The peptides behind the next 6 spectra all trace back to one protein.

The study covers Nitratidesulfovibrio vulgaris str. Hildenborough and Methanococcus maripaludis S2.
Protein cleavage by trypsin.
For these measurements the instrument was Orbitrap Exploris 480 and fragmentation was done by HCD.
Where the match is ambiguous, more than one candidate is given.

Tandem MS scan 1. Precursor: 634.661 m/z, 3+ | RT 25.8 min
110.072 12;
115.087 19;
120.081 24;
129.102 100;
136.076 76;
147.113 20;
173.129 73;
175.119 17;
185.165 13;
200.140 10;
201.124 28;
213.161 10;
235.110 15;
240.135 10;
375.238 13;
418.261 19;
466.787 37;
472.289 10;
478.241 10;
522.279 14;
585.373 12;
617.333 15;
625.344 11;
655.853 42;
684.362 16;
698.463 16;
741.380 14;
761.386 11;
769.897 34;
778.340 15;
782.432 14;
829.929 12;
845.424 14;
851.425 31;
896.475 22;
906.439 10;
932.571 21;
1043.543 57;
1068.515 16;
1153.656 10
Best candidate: SIYGGGGPGIFNGNHVVTR
Confidence: almost certain
Identified fragments:
m/z 136.076: imm(Y)
m/z 173.129: a2
m/z 1043.543: y9
m/z 655.853: y12^2
m/z 769.897: y16^2
m/z 851.425: y17^2
m/z 201.124: b2
m/z 120.081: imm(F)
m/z 896.475: y8
m/z 175.119: y1
m/z 684.362: y13^2
m/z 522.279: y9^2
m/z 741.380: y15^2
m/z 782.432: y7
m/z 375.238: y3
m/z 110.072: imm(H)
m/z 761.386: y16-17^2

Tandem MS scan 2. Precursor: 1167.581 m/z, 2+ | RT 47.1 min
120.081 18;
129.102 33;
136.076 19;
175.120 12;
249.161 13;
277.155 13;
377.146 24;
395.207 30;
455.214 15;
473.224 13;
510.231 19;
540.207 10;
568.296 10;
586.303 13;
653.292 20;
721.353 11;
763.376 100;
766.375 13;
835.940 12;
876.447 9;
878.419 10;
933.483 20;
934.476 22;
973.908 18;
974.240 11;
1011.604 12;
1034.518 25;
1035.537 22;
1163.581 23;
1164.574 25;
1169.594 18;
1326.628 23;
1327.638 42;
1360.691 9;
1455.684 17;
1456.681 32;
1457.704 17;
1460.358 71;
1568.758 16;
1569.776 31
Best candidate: LYFNDILEYETGLPGVDYGR
Confidence: almost certain
Identified fragments:
m/z 763.376: y7
m/z 395.207: y3
m/z 1034.518: y10
m/z 377.146: internal FND
m/z 1326.628: y12
m/z 1163.581: y11
m/z 933.483: y9
m/z 653.292: b5
m/z 136.076: imm(Y)
m/z 510.231: y4
m/z 120.081: imm(F)
m/z 1455.684: y13
m/z 1568.758: y14
m/z 249.161: a2
m/z 277.155: b2
m/z 766.375: b6
m/z 175.120: y1
m/z 540.207: internal YFND
m/z 876.447: y8

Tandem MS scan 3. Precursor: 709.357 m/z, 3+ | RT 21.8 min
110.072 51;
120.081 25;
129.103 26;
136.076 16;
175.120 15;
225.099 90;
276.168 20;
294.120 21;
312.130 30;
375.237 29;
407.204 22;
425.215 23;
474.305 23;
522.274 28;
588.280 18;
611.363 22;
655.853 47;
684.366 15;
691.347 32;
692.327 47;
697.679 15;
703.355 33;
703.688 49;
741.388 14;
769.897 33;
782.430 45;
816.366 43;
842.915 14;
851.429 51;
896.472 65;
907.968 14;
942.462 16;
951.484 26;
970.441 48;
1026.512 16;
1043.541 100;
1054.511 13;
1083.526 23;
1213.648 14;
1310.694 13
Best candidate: SHSIYGGGGPGIFNGNHVVTR
Confidence: almost certain
Identified fragments:
m/z 1043.541: y9
m/z 225.099: b2
m/z 896.472: y8
m/z 110.072: imm(H)
m/z 851.429: y17^2
m/z 703.688: p-17^3
m/z 970.441: b11
m/z 692.327: b15-18^2
m/z 655.853: y12^2
m/z 782.430: y7
m/z 816.366: b9
m/z 703.355: p-18^3
m/z 769.897: y16^2
m/z 312.130: b3
m/z 375.237: y3
m/z 522.274: y9^2
m/z 951.484: y19^2
m/z 120.081: imm(F)
m/z 474.305: y4
m/z 1083.526: b12
m/z 425.215: b4
m/z 407.204: b4-18
m/z 611.363: y5
m/z 294.120: b3-18
m/z 276.168: y2
m/z 588.280: b5
m/z 1026.512: y9-17
m/z 136.076: imm(Y)
m/z 175.120: y1
m/z 684.366: y13^2
m/z 907.968: y18^2
m/z 842.915: y17-17^2
m/z 1213.648: y11
m/z 741.388: y15^2
m/z 1310.694: y12

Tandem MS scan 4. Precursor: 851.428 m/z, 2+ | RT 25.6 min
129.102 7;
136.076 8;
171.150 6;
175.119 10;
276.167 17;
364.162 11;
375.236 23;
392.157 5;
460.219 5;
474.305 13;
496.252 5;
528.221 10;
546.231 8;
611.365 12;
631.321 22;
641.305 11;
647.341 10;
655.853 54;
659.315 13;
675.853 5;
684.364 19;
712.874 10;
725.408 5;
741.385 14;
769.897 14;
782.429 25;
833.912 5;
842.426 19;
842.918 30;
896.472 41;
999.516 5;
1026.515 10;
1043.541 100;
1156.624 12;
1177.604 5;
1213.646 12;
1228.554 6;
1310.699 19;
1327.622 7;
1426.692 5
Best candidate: YGGGGPGIFNGNHVVTR
Confidence: almost certain
Identified fragments:
m/z 1043.541: y9
m/z 655.853: y12^2
m/z 896.472: y8
m/z 842.918: p-17^2
m/z 782.429: y7
m/z 375.236: y3
m/z 631.321: a8
m/z 684.364: y13^2
m/z 1310.699: y12
m/z 842.426: p-18^2
m/z 276.167: y2
m/z 741.385: y15^2
m/z 769.897: y16^2
m/z 474.305: y4
m/z 659.315: b8
m/z 1213.646: y11
m/z 611.365: y5
m/z 1156.624: y10
m/z 364.162: a5
m/z 641.305: b8-18
m/z 1026.515: y9-17
m/z 528.221: b7-18
m/z 647.341: y12-17^2
m/z 175.119: y1
m/z 712.874: y14^2
m/z 136.076: imm(Y)
m/z 546.231: b7
m/z 1327.622: b14
m/z 1228.554: b13
m/z 725.408: y6
m/z 392.157: b5
m/z 1426.692: b15
m/z 675.853: y13-17^2

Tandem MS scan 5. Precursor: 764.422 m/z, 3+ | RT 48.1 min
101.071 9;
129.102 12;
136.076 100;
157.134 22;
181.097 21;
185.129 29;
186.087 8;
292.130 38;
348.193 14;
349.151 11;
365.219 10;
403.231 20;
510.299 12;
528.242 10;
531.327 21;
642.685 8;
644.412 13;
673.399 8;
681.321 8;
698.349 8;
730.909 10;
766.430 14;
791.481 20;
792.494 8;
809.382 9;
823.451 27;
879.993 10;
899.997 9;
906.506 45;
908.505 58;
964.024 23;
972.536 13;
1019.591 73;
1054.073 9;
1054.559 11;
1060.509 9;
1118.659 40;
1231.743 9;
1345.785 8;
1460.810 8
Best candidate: LAYQGLNADNLVIDFIKANAK
Confidence: almost certain
Identified fragments:
m/z 136.076: imm(Y)
m/z 1019.591: y9
m/z 908.505: y17^2
m/z 906.506: y8
m/z 1118.659: y10
m/z 292.130: internal YQ
m/z 185.129: b2
m/z 823.451: y15^2
m/z 964.024: y18-17^2
m/z 157.134: a2
m/z 531.327: y5
m/z 791.481: y7
m/z 403.231: y4
m/z 766.430: y14^2
m/z 348.193: b3
m/z 644.412: y6
m/z 972.536: y18^2
m/z 129.102: y1-18
m/z 510.299: y9^2
m/z 349.151: internal YQG
m/z 730.909: y13^2
m/z 879.993: y16^2
m/z 1054.073: y19^2
m/z 1060.509: b10
m/z 101.071: imm(Q)
m/z 1231.743: y11
m/z 899.997: y17-17^2
m/z 673.399: y12^2
m/z 1345.785: y12
m/z 186.087: internal QG
m/z 1460.810: y13

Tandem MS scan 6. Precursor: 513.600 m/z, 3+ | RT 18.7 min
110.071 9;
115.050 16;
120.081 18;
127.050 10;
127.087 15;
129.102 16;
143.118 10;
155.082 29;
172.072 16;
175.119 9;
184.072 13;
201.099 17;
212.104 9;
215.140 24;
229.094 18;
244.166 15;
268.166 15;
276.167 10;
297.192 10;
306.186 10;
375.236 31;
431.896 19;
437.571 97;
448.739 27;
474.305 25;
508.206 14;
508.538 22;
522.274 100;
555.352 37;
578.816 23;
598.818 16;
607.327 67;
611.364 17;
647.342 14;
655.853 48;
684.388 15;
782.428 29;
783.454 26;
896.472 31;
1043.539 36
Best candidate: GGGGPGIFNGNHVVTR
Confidence: almost certain
Identified fragments:
m/z 522.274: y9^2
m/z 607.327: y11^2
m/z 655.853: y12^2
m/z 1043.539: y9
m/z 375.236: y3
m/z 896.472: y8
m/z 782.428: y7
m/z 155.082: internal GP
m/z 448.739: y8^2
m/z 474.305: y4
m/z 578.816: y10^2
m/z 120.081: imm(F)
m/z 229.094: b4
m/z 201.099: a4
m/z 611.364: y5
m/z 598.818: y11-17^2
m/z 172.072: b3
m/z 115.050: b2
m/z 268.166: internal PGI
m/z 127.087: internal GP-28
m/z 647.342: y12-17^2
m/z 276.167: y2
m/z 306.186: y5^2
m/z 175.119: y1
m/z 212.104: internal GGP
m/z 110.071: imm(H)

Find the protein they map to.
Methyl-coenzyme M reductase subunit beta (mcrB, Q6LWZ9, Methanococcus maripaludis).

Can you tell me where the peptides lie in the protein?
LAYQGLNADNLVIDFIKANAK (241-261), LYFNDILEYETGLPGVDYGR (332-351), SHSIYGGGGPGIFNGNHVVTR (363-383), SIYGGGGPGIFNGNHVVTR (365-383), YGGGGPGIFNGNHVVTR (367-383), GGGGPGIFNGNHVVTR (368-383).

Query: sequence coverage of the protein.
That is 62 of 443 residues, so 14%.